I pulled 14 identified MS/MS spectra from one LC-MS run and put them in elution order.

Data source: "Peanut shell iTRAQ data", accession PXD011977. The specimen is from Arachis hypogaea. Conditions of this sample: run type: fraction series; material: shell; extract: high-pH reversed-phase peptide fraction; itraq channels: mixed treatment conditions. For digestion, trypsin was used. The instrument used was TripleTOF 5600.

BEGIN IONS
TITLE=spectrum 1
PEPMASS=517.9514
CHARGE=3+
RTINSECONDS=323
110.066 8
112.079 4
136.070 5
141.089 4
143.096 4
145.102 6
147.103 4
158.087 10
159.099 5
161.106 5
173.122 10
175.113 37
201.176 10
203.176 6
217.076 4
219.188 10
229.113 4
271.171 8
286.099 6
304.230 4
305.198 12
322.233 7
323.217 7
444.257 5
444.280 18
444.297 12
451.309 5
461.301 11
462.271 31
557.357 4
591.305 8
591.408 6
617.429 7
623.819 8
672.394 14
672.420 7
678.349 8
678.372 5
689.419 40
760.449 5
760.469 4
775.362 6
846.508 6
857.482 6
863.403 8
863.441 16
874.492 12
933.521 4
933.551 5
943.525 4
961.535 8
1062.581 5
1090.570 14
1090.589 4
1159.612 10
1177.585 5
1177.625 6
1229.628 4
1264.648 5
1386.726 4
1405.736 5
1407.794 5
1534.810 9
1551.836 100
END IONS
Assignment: (+304.21)-RLDANSESSIR
Probability correct: 99%
Annotated peaks:
ion	m/z
y4-H2O	444.257
y4	462.271
y5	591.305
b9-H2O++	623.819
b3-NH3	672.394
y6	678.349
b3	689.419
b4	760.469
y7-NH3	775.362
a5	846.508
b5-NH3	857.482
b5	874.492
b6-H2O	943.525
b6	961.535
a7	1062.581
b7	1090.570
b8-H2O	1159.612
b8	1177.625
b9	1264.648
parent	1551.836

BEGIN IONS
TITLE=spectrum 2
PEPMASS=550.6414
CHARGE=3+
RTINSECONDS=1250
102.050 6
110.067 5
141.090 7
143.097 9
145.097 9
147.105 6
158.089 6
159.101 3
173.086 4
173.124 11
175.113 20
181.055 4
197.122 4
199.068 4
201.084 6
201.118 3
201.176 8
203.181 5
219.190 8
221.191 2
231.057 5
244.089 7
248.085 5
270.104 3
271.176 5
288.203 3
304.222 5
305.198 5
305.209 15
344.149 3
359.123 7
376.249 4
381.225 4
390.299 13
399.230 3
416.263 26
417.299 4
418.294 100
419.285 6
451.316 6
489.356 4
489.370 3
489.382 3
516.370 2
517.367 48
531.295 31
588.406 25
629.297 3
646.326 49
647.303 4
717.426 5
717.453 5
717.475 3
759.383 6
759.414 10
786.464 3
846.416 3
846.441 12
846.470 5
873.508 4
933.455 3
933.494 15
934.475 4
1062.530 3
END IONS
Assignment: (+304.21)-LVAESSIDDQIR
Probability correct: 99%
Annotated peaks:
ion	m/z
y2-NH3	271.176
y2	288.203
int. IDD	344.149
int. DDQ	359.123
a1	390.299
y3-NH3	399.230
y3	416.263
b1	418.294
a2	489.370
b2	517.367
y4	531.295
b3	588.406
y5-NH3	629.297
y5	646.326
b4	717.453
y6	759.414
b5-H2O	786.464
y7	846.441
b6-H2O	873.508
y8	933.455
y9	1062.530

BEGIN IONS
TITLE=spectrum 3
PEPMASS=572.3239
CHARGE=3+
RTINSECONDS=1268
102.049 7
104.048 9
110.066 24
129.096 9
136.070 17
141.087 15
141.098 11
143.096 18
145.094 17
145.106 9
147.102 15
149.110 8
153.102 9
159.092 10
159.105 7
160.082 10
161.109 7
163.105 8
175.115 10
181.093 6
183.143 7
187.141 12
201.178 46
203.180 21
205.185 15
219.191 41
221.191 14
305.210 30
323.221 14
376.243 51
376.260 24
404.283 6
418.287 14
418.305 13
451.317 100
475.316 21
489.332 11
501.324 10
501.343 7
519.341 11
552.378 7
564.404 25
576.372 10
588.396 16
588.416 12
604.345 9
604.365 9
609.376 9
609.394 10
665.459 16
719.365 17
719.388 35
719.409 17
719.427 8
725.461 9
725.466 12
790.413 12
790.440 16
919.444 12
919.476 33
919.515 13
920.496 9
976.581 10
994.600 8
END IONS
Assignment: (+304.21)-ALDDAEMTIK(+304.21)
Probability correct: 99%
Annotated peaks:
ion	m/z
b1	376.243
y1	451.317
b2	489.332
y2	564.404
a3	576.372
b3	604.365
y3	665.459
b4	719.388
b5	790.413
b6	919.476

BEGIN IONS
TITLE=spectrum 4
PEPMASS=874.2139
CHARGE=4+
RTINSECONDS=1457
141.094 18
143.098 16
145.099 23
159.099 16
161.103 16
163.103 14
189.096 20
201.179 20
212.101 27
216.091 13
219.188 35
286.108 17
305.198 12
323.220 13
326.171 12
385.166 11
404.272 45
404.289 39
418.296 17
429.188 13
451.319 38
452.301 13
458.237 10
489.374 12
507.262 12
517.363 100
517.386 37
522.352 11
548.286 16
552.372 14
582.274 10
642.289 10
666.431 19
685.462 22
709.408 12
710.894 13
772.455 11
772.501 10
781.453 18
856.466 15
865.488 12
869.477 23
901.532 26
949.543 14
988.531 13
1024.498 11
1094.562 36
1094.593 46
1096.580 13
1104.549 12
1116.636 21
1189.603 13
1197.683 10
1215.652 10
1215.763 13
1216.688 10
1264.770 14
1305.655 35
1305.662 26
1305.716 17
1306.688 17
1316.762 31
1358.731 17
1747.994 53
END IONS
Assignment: (+304.21)-VLPASESQVTSDDANTGVLPNPESDNTK(+304.21)
Probability correct: 90%
Annotated peaks:
ion	m/z
b1	404.289
y1	451.319
a2	489.374
b2	517.363
y2	552.372
b4	685.462
b5	772.501
y4	781.453
b6	901.532
y7	1094.562
b8	1116.636
y20++	1189.603
b9-H2O	1197.683
y9	1305.662
b10	1316.762

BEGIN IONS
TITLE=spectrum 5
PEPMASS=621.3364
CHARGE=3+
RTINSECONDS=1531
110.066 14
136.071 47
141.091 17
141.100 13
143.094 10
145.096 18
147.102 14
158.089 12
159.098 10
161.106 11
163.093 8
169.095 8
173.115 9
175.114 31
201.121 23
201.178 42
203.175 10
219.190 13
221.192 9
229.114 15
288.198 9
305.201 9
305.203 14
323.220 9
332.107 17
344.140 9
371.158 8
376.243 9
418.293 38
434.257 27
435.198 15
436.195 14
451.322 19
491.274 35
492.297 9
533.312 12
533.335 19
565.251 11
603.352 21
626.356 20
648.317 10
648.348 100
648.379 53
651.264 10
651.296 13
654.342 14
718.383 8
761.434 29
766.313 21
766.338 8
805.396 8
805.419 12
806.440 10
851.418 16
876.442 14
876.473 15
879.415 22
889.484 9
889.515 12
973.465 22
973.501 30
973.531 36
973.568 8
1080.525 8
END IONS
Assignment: (+304.21)-LDDLQPASDEVISR
Probability correct: 99%
Annotated peaks:
ion	m/z
int. SDE	332.107
int. PASD	371.158
b1	418.293
y5	603.352
b3	648.348
y6	718.383
b4	761.434
y7	805.396
y8	876.442
b5	889.484
y9	973.501

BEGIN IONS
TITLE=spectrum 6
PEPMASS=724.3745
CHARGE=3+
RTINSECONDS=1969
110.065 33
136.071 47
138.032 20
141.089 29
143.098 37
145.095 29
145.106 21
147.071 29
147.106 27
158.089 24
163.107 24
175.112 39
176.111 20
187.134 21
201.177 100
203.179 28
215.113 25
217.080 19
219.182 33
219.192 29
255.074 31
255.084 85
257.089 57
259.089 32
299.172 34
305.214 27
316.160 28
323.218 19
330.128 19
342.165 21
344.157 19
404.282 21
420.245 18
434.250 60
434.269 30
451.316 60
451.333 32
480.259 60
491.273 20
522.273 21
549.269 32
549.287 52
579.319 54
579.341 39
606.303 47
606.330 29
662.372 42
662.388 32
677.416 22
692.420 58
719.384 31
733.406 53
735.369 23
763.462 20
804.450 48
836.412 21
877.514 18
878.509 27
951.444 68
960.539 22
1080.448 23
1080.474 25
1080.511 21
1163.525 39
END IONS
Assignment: (+304.21)-EGDETDETLNAIVFTGR
Probability correct: 90%
Annotated peaks:
ion	m/z
y2-NH3	215.113
cleaved tag	305.214
y3-NH3	316.160
b1	434.250
y4	480.259
b2	491.273
y5	579.319
b3	606.303
y6	692.420
b7	1080.474

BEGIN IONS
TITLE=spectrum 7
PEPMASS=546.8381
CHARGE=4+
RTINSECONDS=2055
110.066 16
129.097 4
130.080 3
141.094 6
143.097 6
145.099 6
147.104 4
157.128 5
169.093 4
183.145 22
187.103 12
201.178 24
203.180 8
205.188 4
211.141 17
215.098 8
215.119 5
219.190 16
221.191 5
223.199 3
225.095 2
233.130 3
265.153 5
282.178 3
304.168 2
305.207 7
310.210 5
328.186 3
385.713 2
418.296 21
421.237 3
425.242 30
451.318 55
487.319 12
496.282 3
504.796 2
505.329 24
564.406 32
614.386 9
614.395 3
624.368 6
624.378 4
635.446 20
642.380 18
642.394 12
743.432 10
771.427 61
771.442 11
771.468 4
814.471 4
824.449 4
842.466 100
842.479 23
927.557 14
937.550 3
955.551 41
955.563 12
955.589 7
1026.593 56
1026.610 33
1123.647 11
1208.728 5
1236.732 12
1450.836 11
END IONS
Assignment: (+304.21)-LSHEALAPLVDVALK(+304.21)
Probability correct: 99%
Annotated peaks:
ion	m/z
int. LVD	328.186
b1	418.296
int. PLVD	425.242
y1	451.318
b2-H2O	487.319
b7-H2O++	504.796
b2	505.329
y2	564.406
a3	614.395
b3-H2O	624.378
y3	635.446
b3	642.394
b4	771.427
a5	814.471
b5-H2O	824.449
b5	842.466
a6	927.557
b6-H2O	937.550
b6	955.551
b7	1026.593
b8	1123.647
a9	1208.728
b9	1236.732
b11	1450.836

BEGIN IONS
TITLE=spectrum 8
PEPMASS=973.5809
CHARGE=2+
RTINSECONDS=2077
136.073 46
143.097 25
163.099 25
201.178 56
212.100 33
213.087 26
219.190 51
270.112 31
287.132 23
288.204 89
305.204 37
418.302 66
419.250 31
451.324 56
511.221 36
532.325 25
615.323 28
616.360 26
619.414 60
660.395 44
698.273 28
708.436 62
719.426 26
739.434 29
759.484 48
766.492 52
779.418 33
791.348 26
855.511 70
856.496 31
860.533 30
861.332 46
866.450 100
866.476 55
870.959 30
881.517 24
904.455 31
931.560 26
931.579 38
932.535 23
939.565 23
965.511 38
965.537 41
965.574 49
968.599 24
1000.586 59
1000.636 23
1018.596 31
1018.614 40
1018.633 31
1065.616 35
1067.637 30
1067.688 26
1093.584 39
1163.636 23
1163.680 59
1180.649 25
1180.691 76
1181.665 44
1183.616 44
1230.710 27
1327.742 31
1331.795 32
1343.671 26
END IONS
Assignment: (+304.21)-ISSFQVVDFPAK(+304.21)
Probability correct: 90%
Annotated peaks:
ion	m/z
b1	418.302
y1	451.324
y3	619.414
b4	739.434
y4	766.492
y5	881.517
b7	1065.616
b8-NH3	1163.636
b8	1180.649
b9	1327.742
Further peaks fit a co-eluting peptide: (+304.21)-NLQVTASYPDGQSYQVSYNVDLR [z=3] - y2 288.204, y6 779.418, y7 866.450, b6 931.560, y8 965.511, b7 1018.596, b8 1181.665, y11 1343.671

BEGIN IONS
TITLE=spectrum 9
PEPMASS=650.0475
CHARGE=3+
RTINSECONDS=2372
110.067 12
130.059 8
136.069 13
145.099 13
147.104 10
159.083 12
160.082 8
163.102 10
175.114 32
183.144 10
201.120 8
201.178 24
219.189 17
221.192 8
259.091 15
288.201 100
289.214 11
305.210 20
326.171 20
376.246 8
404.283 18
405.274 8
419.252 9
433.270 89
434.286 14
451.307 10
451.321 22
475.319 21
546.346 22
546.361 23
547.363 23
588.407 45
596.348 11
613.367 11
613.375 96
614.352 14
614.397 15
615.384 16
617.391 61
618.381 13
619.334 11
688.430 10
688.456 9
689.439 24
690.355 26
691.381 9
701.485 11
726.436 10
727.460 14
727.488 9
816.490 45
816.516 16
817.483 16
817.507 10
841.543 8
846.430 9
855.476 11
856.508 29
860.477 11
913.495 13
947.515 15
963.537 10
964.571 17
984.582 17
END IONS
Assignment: (+304.21)-VALITGAASGIGEETVR
Probability correct: 90%
Annotated peaks:
ion	m/z
b1	404.283
b2	475.319
b3	588.407
y6	690.355
b4	701.485
b6-H2O	841.543
Further peaks fit a co-eluting peptide: (+304.21)-QIAAQFQEIPLDLR [z=3] - b2 546.361, y5 613.367, b3 617.391, b4 688.430, b5 816.490

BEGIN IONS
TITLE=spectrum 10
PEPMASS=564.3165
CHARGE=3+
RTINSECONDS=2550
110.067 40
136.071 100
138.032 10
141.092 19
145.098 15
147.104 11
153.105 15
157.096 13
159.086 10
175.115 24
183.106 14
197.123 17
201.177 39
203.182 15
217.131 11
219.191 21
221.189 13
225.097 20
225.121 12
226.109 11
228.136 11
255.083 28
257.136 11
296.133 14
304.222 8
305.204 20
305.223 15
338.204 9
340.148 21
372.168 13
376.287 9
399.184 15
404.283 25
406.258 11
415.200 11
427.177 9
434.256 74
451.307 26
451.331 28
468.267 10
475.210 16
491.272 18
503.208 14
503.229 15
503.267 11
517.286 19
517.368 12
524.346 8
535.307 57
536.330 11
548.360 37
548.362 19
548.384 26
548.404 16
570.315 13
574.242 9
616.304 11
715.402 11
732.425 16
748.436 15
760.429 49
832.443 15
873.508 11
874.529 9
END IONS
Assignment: (+304.21)-ETPQLLMASHFL
Probability correct: 90%
Annotated peaks:
ion	m/z
a1	406.258
b1	434.256
y4	503.267
b2-H2O	517.286
b2	535.307
y10-NH3++	570.315
a4	732.425
b4	760.429
b5	873.508

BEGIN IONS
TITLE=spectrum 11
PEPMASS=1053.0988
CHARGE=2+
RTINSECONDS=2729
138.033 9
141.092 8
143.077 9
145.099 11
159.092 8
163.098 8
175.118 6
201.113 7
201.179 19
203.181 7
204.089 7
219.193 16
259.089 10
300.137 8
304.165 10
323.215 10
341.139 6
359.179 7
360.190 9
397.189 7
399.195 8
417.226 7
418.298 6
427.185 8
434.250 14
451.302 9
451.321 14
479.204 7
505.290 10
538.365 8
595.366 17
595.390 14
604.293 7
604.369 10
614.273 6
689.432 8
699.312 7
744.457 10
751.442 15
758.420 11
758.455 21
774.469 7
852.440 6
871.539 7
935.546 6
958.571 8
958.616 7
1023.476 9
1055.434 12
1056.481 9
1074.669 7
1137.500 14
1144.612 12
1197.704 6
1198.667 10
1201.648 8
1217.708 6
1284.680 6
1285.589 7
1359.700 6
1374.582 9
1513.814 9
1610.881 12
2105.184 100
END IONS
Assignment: (+304.21)-EAVFLAFDSPSWK(+304.21)
Probability correct: 90%
Annotated peaks:
ion	m/z
W immonium	159.092
b1	434.250
y1	451.321
b2	505.290
b3	604.369
b4	751.442
b6	935.546
b9	1284.680

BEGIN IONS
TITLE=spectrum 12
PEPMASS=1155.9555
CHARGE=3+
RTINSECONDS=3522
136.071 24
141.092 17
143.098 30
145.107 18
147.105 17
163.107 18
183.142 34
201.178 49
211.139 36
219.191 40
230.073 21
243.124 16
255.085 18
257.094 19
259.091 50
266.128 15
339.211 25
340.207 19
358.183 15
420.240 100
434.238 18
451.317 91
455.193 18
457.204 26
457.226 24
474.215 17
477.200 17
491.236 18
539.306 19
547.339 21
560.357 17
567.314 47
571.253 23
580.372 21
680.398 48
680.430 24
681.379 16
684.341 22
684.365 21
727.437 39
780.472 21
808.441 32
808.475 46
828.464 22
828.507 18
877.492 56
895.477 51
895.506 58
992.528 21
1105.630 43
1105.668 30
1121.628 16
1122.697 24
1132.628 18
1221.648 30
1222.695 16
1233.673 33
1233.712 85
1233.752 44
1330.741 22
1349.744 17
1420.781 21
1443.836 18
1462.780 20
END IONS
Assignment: (+304.21)-DFLQSPLQPLMDNLEAQTYETFEK(+304.21)
Probability correct: 99%
Annotated peaks:
ion	m/z
b1	420.240
y1	451.317
a2	539.306
b2	567.314
y2	580.372
b3	680.398
int. PLMDNL	684.341
y3	727.437
b4	808.441
y4	828.464
b5-H2O	877.492
b5	895.477
b6	992.528
b7	1105.630
y7	1221.648
b8	1233.673
b9	1330.741
b10	1443.836

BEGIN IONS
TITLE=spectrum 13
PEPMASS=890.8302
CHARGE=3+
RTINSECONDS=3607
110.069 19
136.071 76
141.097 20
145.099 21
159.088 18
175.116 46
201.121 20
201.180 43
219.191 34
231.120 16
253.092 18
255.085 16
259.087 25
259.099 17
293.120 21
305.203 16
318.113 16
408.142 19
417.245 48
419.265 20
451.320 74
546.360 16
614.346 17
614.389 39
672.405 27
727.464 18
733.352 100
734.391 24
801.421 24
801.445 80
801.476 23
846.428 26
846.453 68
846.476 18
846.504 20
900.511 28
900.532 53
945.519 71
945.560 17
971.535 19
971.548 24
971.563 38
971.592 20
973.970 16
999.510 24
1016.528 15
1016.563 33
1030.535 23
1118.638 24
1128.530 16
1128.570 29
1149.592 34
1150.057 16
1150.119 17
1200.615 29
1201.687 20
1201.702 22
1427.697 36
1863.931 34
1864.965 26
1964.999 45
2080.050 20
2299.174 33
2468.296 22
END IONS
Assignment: (+304.21)-NGPVEVAFTVYEDFALYK(+304.21)
Probability correct: 90%
Annotated peaks:
ion	m/z
y1	451.320
y2	614.389
b4	672.405
y3	727.464
b5	801.445
b6	900.511
y5	945.560
b7	971.548
Further peaks fit a co-eluting peptide: (+304.21)-TFSTEEEALDLAHDTIYGLGAAVISNDLER [z=4] - y3 417.245, y6 733.352, y7 846.428, b10 1427.697

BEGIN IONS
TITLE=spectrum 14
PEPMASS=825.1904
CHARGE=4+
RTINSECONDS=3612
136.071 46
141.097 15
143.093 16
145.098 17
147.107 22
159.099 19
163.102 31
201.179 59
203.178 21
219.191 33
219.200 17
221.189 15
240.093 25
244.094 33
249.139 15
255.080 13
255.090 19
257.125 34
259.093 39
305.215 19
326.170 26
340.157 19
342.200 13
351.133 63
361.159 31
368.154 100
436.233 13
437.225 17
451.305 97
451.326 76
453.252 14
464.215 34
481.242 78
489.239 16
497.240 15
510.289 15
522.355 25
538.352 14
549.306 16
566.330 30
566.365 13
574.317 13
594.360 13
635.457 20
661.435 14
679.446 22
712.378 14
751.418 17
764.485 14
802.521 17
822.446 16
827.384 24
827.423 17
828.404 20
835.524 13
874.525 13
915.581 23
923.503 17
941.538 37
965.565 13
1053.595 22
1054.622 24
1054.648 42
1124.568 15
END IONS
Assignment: (+304.21)-EFMDPSLEGVYPLDLAYSMAELAK(+304.21)
Probability correct: 90%
Annotated peaks:
ion	m/z
cleaved tag	305.215
y1	451.326
y2	522.355
b3	712.378
y4	764.485
b4	827.384
y5	835.524
y7	1053.595
b7	1124.568